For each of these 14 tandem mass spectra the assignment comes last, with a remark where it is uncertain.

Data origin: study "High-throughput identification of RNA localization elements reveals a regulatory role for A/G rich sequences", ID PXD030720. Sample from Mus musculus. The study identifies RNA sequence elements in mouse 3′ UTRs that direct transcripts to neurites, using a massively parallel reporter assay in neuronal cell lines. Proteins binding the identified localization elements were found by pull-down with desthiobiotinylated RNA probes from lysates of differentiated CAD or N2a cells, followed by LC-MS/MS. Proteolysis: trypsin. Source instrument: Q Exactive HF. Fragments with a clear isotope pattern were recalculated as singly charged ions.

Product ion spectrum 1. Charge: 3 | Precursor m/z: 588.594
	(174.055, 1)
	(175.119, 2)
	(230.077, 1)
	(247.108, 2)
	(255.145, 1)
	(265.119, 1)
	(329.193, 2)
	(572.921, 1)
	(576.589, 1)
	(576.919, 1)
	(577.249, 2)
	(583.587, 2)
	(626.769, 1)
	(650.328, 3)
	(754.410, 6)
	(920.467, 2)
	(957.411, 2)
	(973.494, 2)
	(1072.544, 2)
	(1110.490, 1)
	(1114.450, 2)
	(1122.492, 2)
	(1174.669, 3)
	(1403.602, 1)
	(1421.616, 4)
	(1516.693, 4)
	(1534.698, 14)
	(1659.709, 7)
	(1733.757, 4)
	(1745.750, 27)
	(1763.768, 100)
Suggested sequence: NDISSHPPVEGSYAPR with a calcium ion in place of two protons (+37.947 Da) (unlocalised) (possible)
Assignments:
175.119  y1
650.328  y6
1110.490  y10
1421.616  y13
1534.698  y14
230.077  b2
1114.450  b10
255.145  y2-NH3
1403.602  y13-H2O
1516.693  y14-H2O
1763.768  p

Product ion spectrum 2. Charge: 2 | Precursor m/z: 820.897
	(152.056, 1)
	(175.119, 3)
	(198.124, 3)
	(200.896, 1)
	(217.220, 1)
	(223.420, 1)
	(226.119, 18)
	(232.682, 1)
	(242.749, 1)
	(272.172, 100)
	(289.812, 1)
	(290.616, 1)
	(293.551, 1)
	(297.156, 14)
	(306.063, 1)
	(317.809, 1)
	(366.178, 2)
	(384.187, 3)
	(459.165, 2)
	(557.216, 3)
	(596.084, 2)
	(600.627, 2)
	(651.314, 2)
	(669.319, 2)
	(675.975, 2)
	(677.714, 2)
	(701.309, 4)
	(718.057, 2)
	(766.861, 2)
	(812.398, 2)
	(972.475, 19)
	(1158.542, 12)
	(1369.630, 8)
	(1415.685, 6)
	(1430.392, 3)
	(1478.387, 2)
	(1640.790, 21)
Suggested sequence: PQASVGEPSSSGLGDPR (probable)
Chemical formula: C67H109N21O27 | Bond coverage: 7 of 16 | Protein match: Zinc finger CCCH domain-containing protein 4 (Zc3h4, Q6ZPZ3)
Assignments:
175.119  y1
272.172  y2
972.475  y10
1158.542  y12
1415.685  y15
226.119  b2
297.156  b3
384.187  b4
669.319  b7
1369.630  b15
366.178  b4-H2O
651.314  b7-H2O
198.124  a2
1640.790  p

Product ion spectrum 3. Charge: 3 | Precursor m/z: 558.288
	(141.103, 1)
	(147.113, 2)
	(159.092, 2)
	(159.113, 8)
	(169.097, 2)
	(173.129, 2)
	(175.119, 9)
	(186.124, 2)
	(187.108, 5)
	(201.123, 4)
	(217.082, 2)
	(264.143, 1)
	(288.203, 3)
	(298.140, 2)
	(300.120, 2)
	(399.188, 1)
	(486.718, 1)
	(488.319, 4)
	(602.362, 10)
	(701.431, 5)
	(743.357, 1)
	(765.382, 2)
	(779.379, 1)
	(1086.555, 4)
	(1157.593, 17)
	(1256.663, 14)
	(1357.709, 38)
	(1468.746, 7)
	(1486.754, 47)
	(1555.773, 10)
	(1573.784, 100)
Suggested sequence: VSETVAFTDVNSILR with a sodium ion in place of a proton (+21.982 Da); the site is not settled (probable)
Protein match: Bifunctional glutamate/proline--tRNA ligase (Eprs1, Q8CGC7)
Assignments:
175.119  y1
288.203  y2
488.319  y4
602.362  y5
701.431  y6
1086.555  y9
1157.593  y10
1256.663  y11
1357.709  y12
1486.754  y13
1573.784  y14
187.108  b2
1468.746  y13-H2O
1555.773  y14-H2O
169.097  b2-H2O
298.140  b3-H2O
399.188  b4-H2O
159.113  a2
173.129  internal TV-CO
201.123  internal TV
217.082  internal SE

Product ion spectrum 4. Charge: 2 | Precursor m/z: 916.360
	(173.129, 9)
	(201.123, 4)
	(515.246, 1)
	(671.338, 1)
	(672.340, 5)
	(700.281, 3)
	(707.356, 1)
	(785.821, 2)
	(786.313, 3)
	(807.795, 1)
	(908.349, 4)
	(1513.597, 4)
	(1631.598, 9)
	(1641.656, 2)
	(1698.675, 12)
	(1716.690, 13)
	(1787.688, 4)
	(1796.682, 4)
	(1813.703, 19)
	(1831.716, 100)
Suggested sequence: TVENATSGETLEENGAGD plus a calcium ion in place of two protons (+37.947 Da), site not determined (possible)
Assignments:
1631.598  y16
201.123  b2
515.246  b5
1513.597  b14
1641.656  b16
1698.675  b17
173.129  a2
1831.716  p

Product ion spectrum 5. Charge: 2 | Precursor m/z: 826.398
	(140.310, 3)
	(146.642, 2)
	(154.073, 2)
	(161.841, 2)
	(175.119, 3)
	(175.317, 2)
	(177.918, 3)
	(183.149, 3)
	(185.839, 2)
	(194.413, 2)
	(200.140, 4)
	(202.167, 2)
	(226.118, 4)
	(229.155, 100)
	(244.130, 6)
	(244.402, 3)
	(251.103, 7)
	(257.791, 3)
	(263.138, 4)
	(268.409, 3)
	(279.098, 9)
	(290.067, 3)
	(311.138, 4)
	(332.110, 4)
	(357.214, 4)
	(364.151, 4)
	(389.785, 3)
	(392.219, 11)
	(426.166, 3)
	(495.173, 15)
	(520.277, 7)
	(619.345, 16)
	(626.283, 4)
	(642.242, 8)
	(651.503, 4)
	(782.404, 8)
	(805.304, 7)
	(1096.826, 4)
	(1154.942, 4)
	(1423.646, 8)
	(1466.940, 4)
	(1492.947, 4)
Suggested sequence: YDTDFYVLDKYPL (confident)
Chemical formula: C80H110N14O24 | Bond coverage: 6 of 12 | Protein match: Aspartate--tRNA ligase, cytoplasmic (Dars1, Q922B2)
Assignments:
229.155  y2
392.219  y3
279.098  b2
495.173  b4
642.242  b5
805.304  b6
1423.646  b11
251.103  a2
244.130  internal DK
263.138  internal YV
311.138  internal FY
332.110  internal DTD
357.214  internal LDK
364.151  internal TDF
426.166  internal DFY
520.277  internal LDKY

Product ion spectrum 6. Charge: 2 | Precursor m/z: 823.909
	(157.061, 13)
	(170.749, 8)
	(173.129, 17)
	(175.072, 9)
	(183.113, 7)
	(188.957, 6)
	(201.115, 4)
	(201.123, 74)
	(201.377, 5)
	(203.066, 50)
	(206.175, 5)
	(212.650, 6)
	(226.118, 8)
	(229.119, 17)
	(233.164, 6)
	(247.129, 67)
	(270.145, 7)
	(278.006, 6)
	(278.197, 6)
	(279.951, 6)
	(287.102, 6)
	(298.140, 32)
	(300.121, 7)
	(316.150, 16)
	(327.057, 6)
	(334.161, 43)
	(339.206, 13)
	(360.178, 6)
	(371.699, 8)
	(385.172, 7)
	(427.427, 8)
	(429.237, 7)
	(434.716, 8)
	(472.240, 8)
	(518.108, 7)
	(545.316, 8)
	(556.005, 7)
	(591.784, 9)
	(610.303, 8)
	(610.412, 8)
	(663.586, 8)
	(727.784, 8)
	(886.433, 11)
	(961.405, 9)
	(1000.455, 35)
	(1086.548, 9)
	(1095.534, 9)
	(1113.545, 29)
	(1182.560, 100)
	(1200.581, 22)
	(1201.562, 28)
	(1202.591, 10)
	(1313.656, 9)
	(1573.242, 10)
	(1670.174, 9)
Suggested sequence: DKLDGNELDLSLSDL (probable)
Chemical formula: C69H115N17O29 | Bond coverage: 6 of 14 | Protein match: Leucine-rich repeat-containing protein 59 (Lrrc59, Q922Q8)
Assignments:
247.129  y2
334.161  y3
472.240  b4
1000.455  b9
1113.545  b10
1200.581  b11
1313.656  b12
229.119  y2-H2O
316.150  y3-H2O
429.237  y4-H2O
226.118  b2-H2O
339.206  b3-H2O
1095.534  b10-H2O
1182.560  b11-H2O
591.784  b11-H2O^2
173.129  internal LS-CO
175.072  internal SD-CO
183.113  internal LS-H2O
201.123  internal LS
203.066  internal SD

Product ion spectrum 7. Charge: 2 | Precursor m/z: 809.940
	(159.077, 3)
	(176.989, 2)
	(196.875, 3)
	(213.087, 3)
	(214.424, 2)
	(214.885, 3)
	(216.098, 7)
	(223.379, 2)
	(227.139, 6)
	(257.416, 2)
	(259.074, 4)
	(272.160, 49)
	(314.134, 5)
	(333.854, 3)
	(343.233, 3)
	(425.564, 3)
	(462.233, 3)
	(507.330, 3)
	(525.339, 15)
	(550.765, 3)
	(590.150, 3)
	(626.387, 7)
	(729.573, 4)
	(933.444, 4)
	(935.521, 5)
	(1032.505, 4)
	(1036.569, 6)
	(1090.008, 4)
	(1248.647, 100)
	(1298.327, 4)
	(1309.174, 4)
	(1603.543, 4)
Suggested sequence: SALVPDTPPDTPPALK (probable)
Chemical formula: C73H119N17O24 | Bond coverage: 7 of 15 | Protein match: MAP7 domain-containing protein 1 (Map7d1, A2AJI0)
Assignments:
525.339  y5
626.387  y6
935.521  y9
1036.569  y10
1248.647  y12
159.077  b2
272.160  b3
213.087  internal PD
314.134  internal PDT

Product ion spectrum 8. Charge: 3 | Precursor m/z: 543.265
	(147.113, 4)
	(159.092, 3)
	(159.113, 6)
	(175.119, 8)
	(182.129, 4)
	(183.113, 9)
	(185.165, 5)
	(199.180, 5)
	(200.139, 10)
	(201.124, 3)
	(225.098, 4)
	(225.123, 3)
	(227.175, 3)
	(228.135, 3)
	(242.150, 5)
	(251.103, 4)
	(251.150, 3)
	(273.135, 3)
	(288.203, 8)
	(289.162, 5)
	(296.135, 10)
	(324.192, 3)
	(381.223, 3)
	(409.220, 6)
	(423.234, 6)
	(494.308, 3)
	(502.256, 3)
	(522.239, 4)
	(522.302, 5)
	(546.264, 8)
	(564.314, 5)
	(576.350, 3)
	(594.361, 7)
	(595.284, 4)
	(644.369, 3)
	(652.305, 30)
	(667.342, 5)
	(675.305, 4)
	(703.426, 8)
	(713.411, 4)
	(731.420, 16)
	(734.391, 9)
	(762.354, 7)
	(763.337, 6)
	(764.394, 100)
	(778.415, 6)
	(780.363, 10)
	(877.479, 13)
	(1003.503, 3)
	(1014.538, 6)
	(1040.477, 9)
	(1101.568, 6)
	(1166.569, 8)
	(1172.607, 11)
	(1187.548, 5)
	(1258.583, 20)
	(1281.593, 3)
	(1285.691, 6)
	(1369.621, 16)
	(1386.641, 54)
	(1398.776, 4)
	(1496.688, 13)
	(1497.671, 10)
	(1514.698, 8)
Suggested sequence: IQQAFPVFEGAEGGR, carrying a sodium ion in place of a proton (+21.982 Da) at an undetermined site (probable)
Assignments:
175.119  y1
289.162  y3
546.264  y6
1040.477  y10
1187.548  y11
1258.583  y12
1386.641  y13
1514.698  y14
242.150  b2
1369.621  y13-NH3
1496.688  y14-H2O
1497.671  y14-NH3
225.123  b2-NH3
423.234  b4-H2O

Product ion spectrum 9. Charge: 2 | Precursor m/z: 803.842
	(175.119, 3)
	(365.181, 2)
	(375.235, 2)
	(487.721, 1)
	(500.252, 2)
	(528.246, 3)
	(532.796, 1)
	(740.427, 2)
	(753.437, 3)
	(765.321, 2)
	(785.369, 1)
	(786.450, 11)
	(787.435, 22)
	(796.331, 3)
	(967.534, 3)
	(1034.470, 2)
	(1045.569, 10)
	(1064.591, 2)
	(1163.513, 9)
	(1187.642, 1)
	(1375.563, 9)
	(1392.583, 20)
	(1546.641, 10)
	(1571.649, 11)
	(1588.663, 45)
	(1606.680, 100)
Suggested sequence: VDNDENEHQLSLR plus a calcium ion in place of two protons (+37.947 Da), site not determined (probable)
Protein match: Nucleophosmin (Npm1, Q61937)
Assignments:
175.119  y1
375.235  y3
753.437  y6
1034.470  y8
1163.513  y9
1392.583  y11
1375.563  y11-NH3
1606.680  p

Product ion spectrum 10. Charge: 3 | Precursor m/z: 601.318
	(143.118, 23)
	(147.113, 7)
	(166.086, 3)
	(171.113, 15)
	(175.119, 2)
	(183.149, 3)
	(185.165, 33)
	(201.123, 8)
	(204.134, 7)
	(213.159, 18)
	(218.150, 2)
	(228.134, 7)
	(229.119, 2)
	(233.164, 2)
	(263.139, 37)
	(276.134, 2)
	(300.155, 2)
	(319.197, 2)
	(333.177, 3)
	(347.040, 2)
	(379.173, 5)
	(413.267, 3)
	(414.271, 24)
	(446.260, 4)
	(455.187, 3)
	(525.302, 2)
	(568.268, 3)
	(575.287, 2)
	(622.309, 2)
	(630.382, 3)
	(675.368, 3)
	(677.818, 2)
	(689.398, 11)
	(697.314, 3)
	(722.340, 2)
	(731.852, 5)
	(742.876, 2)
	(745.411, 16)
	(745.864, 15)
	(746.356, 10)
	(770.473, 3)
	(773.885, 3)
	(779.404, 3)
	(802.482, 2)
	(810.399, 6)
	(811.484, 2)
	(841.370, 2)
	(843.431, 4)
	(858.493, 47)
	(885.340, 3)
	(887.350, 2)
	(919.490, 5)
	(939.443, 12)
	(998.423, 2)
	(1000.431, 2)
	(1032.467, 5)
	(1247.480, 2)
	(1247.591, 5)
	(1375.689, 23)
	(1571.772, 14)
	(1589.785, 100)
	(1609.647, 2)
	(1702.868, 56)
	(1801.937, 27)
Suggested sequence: VLVDINNPEPLIQTAK with a calcium ion in place of two protons (+37.947 Da); the site is not settled (probable)
Protein match: T-complex protein 1 subunit epsilon (Cct5, P80316)
Assignments:
147.113  y1
218.150  y2
319.197  y3
770.473  y7
1375.689  y12
745.864  y13^2
1589.785  y14
1702.868  y15
213.159  b2
1032.467  b9
201.123  y2-NH3
1571.772  y14-H2O
843.431  y15-NH3^2
185.165  a2
1801.937  p
228.134  internal IN
229.119  internal DI

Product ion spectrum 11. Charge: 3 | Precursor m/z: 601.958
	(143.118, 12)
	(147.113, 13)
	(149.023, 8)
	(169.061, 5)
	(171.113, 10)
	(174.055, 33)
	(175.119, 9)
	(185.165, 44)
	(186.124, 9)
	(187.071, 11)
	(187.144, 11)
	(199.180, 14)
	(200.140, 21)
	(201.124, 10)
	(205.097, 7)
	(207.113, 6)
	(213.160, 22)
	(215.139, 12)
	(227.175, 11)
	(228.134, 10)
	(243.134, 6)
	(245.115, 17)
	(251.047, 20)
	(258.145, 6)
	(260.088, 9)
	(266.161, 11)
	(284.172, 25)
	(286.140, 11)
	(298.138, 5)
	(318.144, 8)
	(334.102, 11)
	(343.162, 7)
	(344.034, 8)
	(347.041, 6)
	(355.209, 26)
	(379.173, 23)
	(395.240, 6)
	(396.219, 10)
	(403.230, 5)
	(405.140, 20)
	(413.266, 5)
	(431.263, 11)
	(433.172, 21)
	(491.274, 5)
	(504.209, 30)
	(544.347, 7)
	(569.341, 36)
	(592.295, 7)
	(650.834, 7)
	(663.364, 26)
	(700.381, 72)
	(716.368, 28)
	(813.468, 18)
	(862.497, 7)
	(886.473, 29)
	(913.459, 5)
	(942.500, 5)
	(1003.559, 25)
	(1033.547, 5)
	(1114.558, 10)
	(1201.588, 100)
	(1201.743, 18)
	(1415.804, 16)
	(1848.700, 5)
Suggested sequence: VW[Dioxidation]DAVSGDELMTLAHK (probable)
Chemical formula: C78H122N20O27S | Bond coverage: 12 of 15 | Protein match: Serine-threonine kinase receptor-associated protein (Strap, Q9Z1Z2)
Assignments:
147.113  y1
284.172  y2
355.209  y3
569.341  y5
700.381  y6
813.468  y7
942.500  y8
1114.558  y10
1201.588  y11
650.834  y12^2
318.144  b2
433.172  b3
504.209  b4
266.161  y2-H2O
592.295  y11-H2O^2
258.145  internal AVS
260.088  internal SGD
286.140  internal DAV
405.140  internal W[Dioxidation]DA

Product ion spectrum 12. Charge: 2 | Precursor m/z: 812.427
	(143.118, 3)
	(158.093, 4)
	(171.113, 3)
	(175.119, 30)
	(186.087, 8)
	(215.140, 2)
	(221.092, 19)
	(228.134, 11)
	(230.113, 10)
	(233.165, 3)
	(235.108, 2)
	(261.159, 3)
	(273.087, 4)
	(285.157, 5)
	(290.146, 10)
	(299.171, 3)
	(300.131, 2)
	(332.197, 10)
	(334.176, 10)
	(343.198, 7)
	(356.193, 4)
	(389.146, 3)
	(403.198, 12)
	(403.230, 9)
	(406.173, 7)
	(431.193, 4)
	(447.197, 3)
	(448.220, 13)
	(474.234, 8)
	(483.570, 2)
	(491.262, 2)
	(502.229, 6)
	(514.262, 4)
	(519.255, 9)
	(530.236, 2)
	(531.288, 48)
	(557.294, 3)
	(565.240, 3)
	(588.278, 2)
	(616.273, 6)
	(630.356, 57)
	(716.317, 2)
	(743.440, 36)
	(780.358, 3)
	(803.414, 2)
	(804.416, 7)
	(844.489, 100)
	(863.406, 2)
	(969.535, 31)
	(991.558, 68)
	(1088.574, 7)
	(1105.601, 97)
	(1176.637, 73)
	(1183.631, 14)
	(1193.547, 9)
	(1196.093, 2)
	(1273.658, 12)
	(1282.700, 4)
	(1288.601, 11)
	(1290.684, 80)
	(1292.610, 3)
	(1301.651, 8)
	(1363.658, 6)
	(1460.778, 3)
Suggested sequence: YGLNANFTLVQLDR (likely)
Assignments:
175.119  y1
290.146  y2
403.230  y3
531.288  y4
630.356  y5
743.440  y6
844.489  y7
991.558  y8
1105.601  y9
1176.637  y10
1290.684  y11
1460.778  y13
221.092  b2
334.176  b3
448.220  b4
519.255  b5
158.093  y1-NH3
514.262  y4-NH3
1088.574  y9-NH3
1273.658  y11-NH3
431.193  b4-NH3
502.229  b5-NH3
616.273  b6-NH3
863.406  b8-H2O
491.262  a5
143.118  internal GL-CO
171.113  internal GL
186.087  internal NA
215.140  internal TL
228.134  internal LN
285.157  internal GLN
299.171  internal LNA
300.131  internal NAN
356.193  internal GLNA
447.197  internal NANF

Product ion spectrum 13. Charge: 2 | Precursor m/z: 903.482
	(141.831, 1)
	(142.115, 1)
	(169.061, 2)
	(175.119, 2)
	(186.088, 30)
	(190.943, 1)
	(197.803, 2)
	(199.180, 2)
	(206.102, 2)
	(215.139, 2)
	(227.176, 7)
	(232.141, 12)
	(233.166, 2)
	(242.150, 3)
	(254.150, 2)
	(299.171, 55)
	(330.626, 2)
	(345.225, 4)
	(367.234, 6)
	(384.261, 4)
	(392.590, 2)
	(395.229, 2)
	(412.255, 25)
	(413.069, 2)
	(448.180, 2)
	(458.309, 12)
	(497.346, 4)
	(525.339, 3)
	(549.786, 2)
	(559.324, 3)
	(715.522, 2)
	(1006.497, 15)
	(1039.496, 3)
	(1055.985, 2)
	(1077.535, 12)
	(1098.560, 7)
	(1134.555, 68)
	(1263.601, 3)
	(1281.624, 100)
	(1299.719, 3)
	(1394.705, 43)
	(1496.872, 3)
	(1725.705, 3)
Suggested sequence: GQLLIFGATNW[Dioxidation]DLIGR (probable)
Chemical formula: C82H128N22O24 | Bond coverage: 11 of 15 | Protein match: Protein RCC2 (Rcc2, Q8BK67)
Assignments:
175.119  y1
232.141  y2
345.225  y3
458.309  y4
1006.497  y8
1077.535  y9
1134.555  y10
1281.624  y11
1394.705  y12
186.088  b2
299.171  b3
412.255  b4
525.339  b5
169.061  b2-NH3
395.229  b4-NH3
384.261  a4
497.346  a5
199.180  internal LL-CO
227.176  internal LL
242.150  internal QL

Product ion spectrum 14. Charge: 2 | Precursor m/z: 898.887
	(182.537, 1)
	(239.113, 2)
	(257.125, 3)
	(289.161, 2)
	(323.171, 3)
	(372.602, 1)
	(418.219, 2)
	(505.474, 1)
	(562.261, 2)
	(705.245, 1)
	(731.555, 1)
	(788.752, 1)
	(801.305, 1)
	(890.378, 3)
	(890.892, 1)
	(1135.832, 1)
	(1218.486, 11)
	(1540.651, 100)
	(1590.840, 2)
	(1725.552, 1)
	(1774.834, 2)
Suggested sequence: QQPPQPEGEEDASDGGR (probable)
Chemical formula: C71H109N23O32 | Bond coverage: 4 of 16 | Protein match: RNA cytosine C(5)-methyltransferase NSUN2 (Nsun2, Q1HFZ0)
Assignments:
289.161  y3
562.261  y6
1218.486  y12
1540.651  y15
257.125  b2
239.113  b2-H2O
890.378  p-NH3^2
323.171  internal QPP